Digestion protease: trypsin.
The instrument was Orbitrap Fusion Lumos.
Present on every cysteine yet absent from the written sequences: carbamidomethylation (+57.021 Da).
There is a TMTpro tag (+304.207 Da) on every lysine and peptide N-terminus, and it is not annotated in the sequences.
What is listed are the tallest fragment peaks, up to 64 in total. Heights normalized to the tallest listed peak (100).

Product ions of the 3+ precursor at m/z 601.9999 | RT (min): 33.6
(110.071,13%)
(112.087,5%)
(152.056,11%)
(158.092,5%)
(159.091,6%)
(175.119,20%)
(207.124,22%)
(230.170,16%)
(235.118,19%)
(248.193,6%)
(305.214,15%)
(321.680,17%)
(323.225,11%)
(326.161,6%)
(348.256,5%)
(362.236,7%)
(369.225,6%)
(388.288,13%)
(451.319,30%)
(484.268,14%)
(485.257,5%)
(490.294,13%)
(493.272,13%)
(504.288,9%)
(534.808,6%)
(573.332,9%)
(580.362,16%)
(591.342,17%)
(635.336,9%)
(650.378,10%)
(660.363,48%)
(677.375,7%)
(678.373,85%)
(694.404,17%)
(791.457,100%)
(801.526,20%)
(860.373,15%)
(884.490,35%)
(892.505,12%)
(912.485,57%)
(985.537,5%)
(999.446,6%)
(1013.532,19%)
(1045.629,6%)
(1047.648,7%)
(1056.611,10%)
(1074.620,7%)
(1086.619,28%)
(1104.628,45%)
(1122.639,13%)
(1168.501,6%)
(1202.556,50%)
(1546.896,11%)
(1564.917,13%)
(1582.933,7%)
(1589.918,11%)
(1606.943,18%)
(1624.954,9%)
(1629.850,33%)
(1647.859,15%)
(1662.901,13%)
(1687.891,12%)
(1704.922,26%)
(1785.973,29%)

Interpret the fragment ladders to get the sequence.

For precursor m/z 601.9999 and charge 3+: neutral mass 1802.978 Da.

The y series goes from the C-terminus, and its starting value is water plus a proton (19.018):
y1 451.319: +432.301 = K(+304.21)
y2 580.362: +129.043 = E
y3 694.404: +114.042 = N
y4 791.457: +97.053 = P
y5 892.505: +101.048 = T
What remains between the final y ion and the whole peptide (MH+)? 911.48 = residues left unassigned

Start at 1.007 (a proton) and follow the b series from the N-terminus:
b1 362.236: +361.229 = G with the terminal +304.21
b2 490.294: +128.058 = Q
b3 591.342: +101.048 = T
b4 678.373: +87.031 = S
b6 912.485: +234.112 = possibly A + Y, or F + S, or H + P (order not shown)
b7 1013.532: +101.047 = T

These singly charged ions give only part of the sequence: GQTS<234.112>TPNEK.

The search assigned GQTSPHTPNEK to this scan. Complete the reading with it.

234.112 Da is PH, whose residues add up to 234.112.
The peptide's calculated mass is 1802.977 Da.

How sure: very strong, 99%
Peak labels:
791.457  y4
678.373  b4
912.485  b6
660.363  b4-H2O
884.490  a6
451.319  y1
1013.532  b7
694.404  y3
591.342  b3
580.362  y2
305.214  tag ion
490.294  b2
110.071  immonium H
892.505  y5
650.378  a4
573.332  b3-H2O
677.375  y3-NH3
362.236  b1
985.537  a7